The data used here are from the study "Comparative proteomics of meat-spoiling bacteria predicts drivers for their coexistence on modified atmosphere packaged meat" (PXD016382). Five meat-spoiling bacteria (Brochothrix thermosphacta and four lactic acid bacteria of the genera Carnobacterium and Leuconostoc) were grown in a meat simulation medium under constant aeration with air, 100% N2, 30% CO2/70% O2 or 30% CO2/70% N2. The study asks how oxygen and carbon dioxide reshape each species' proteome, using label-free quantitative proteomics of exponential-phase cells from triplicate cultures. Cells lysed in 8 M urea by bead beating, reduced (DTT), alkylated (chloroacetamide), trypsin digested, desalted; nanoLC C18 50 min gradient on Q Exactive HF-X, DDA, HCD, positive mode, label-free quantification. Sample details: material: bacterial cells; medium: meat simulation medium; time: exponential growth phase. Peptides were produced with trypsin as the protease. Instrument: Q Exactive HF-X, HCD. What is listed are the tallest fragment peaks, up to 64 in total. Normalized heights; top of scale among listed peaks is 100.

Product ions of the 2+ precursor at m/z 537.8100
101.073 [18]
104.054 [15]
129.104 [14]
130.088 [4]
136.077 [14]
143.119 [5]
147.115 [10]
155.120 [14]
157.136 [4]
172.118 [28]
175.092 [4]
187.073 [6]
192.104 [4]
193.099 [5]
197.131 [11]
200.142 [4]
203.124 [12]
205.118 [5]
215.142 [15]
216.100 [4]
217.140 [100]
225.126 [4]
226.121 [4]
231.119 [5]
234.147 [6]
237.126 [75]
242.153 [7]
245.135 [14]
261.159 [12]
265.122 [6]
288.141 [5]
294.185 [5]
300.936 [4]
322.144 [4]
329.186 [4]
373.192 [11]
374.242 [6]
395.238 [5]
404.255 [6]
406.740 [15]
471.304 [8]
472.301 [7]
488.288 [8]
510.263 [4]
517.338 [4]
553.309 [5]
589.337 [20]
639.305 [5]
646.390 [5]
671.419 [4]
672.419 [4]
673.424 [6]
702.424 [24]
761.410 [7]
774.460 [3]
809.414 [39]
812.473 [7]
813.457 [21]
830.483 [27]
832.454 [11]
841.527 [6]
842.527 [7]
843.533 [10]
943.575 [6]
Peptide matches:
#1 MIQLTNLNK: confident
Molecular formula: C46H83N13O14S | Precursor mass error: +14.1 ppm | Intensity explained: 50% | Cleavages seen: 8 of 8 | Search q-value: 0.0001 | Neutral mass: 1073.605 Da | Order taken from the database: none
Fragment assignments:
101.073 [18] = Q immonium
104.054 [15] = M immonium
129.104 [14] = y1-H2O
130.088 [4] = y1-NH3
136.077 [14] = ?
143.119 [5] = ?
147.115 [10] = y1
155.120 [14] = ?
157.136 [4] = ?
172.118 [28] = ?
175.092 [4] = ?
187.073 [6] = ?
192.104 [4] = ?
193.099 [5] = ?
197.131 [11] = LT-H2O internal
200.142 [4] = ?
203.124 [12] = ?
205.118 [5] = ?
215.142 [15] = LT internal
216.100 [4] = TN internal
217.140 [100] = a2
225.126 [4] = ?
226.121 [4] = ?
231.119 [5] = ?
234.147 [6] = ?
237.126 [75] = ?
242.153 [7] = IQ internal
245.135 [14] = b2
261.159 [12] = y2
265.122 [6] = ?
288.141 [5] = ?
294.185 [5] = ?
300.936 [4] = ?
322.144 [4] = ?
329.186 [4] = LTN internal
373.192 [11] = b3
374.242 [6] = y3
395.238 [5] = ?
404.255 [6] = ?
406.740 [15] = y7-H2O++
471.304 [8] = ?
472.301 [7] = ?
488.288 [8] = y4
510.263 [4] = ?
517.338 [4] = ?
553.309 [5] = ?
589.337 [20] = y5
639.305 [5] = ?
646.390 [5] = ?
671.419 [4] = ?
672.419 [4] = ?
673.424 [6] = ?
702.424 [24] = y6
761.410 [7] = ?
774.460 [3] = ?
809.414 [39] = ?
812.473 [7] = y7-H2O
813.457 [21] = y7-NH3
830.483 [27] = y7
832.454 [11] = ?
841.527 [6] = ?
842.527 [7] = ?
843.533 [10] = ?
943.575 [6] = y8
Probable co-eluting peptide: TYGLEDTFK (2+), giving b2 265.122, y2 294.185, b3 322.144, y4 510.263, y5 639.305, y7 809.414